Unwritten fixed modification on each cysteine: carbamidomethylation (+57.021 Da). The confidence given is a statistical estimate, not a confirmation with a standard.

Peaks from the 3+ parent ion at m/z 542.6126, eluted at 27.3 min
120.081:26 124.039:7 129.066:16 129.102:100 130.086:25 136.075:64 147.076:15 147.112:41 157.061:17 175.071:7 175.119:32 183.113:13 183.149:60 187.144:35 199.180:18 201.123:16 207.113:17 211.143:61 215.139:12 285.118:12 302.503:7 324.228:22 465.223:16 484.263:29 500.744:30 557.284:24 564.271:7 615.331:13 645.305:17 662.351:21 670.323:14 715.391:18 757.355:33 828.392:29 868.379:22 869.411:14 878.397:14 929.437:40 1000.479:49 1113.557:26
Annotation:
m/z 175.12: y1 +R
m/z 484.26: y4 +HTA
m/z 670.32: y6 +AD
m/z 757.36: y7 +S
m/z 828.39: y8 +A
m/z 929.44: y9 +T
m/z 465.22: y9^2
m/z 1000.48: y10 +A
m/z 500.74: y10^2
m/z 1113.56: y11 +I
m/z 557.28: y11^2
m/z 662.35: y13^2 +PI
m/z 175.07: b2 +SS
m/z 157.06: b2-H2O
m/z 285.12: b3-H2O
m/z 147.08: a2
m/z 324.23: internal PII
Shortlist:
1. SSQPIIATASADHTAR, 0.99
Modifications: none | Bond coverage: 10 of 15 | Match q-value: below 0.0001 | Measured neutral mass: 1624.816 Da | Order not fixed by the main ion series: P4-I5, A11-D12, H13-A15

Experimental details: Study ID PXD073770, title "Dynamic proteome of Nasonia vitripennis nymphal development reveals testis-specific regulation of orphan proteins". Sample: Nasonia vitripennis. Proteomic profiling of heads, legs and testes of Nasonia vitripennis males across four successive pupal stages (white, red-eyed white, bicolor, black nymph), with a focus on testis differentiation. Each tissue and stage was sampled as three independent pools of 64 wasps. Digested with trypsin. Data were collected on Q Exactive HF.